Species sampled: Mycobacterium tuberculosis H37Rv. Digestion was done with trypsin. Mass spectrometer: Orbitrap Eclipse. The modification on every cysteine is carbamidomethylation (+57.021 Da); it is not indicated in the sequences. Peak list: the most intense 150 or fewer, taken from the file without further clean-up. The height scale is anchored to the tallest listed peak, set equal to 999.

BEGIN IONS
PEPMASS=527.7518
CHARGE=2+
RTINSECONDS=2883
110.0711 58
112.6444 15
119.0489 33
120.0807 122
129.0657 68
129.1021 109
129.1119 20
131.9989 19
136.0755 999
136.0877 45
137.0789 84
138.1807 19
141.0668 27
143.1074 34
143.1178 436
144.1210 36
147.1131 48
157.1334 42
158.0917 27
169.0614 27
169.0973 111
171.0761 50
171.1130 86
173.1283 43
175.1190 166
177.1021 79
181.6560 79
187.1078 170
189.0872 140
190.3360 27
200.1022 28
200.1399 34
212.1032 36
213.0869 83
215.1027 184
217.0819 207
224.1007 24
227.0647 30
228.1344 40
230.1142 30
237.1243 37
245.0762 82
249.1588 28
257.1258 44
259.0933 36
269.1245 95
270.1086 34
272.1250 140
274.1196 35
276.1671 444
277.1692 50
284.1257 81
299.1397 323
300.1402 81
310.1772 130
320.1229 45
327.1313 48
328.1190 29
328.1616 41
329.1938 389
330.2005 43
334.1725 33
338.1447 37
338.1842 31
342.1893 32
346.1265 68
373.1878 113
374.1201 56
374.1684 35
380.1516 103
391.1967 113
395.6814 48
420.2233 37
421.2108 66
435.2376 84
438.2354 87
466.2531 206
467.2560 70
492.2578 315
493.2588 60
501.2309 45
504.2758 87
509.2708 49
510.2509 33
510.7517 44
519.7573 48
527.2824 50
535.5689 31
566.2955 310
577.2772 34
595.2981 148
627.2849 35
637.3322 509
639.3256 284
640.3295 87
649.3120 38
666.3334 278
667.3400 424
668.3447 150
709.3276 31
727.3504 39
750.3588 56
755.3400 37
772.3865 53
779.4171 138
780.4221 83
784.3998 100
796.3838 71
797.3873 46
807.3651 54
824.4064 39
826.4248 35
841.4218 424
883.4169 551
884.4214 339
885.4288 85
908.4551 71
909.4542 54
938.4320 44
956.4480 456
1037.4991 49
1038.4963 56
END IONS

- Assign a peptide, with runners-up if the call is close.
  EGTQFGPYR
Probability: 85%
Not ruled out: ETGQFGPYR, probability 10%

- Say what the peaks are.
  136.0755 (immonium Y), 492.2578 (y4), 639.3256 (y5), 175.1190 (y1), 120.0807 (immonium F), 640.3295 (y5 iso1), 137.0789 (immonium Y iso1), 435.2376 (y3), 493.2588 (y4 iso1), 750.3588 (y6-NH3), 270.1086 (b3-H2O), 338.1842 (y2), 158.0917 (y1-NH3), 169.0614 (b2-H2O)
Probable second peptide in the scan: VDGFAGAQYK [z=2] - 147.1131 (y1), 215.1027 (b2), 272.1250 (b3), 310.1772 (y2), 438.2354 (y3), 509.2708 (y4), 566.2955 (y5), 637.3322 (y6), 784.3998 (y7), 841.4218 (y8), 956.4480 (y9)